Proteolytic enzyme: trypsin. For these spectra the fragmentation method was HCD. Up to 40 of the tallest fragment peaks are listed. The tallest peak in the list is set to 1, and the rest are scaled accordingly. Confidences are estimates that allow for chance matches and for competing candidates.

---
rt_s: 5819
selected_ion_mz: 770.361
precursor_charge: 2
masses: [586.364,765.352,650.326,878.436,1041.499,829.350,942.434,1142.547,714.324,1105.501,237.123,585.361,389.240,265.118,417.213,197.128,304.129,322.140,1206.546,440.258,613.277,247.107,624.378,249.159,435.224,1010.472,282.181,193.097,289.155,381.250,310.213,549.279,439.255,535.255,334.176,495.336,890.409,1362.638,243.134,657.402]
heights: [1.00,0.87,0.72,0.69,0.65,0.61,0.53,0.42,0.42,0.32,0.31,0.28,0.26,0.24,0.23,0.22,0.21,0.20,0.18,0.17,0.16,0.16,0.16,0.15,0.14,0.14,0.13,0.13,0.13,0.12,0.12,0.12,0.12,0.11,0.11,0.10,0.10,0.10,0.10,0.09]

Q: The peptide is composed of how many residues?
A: Residues: 13.

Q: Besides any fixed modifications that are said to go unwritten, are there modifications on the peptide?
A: Yes. Modification list: oxidation on M11.

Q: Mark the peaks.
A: 613.277 = y5 | 714.324 = y6 | 829.350 = y7 | 942.434 = y8 | 1105.501 = y9 | 1206.546 = y10 | 334.176 = b3 | 435.224 = b4 | 549.279 = y5-64 | 650.326 = y6-64 | 765.352 = y7-64 | 878.436 = y8-64 | 1041.499 = y9-64 | 1142.547 = y10-64 | 1362.638 = y12-64 | 417.213 = b4-18 | 304.129 = GYT-18 internal | 322.140 = GYT internal

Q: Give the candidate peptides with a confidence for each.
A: LGYTYIDTGAM[Oxidation]YR
Confidence in the match: confident

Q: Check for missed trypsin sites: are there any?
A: It has none.

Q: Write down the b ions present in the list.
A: b3 and b4.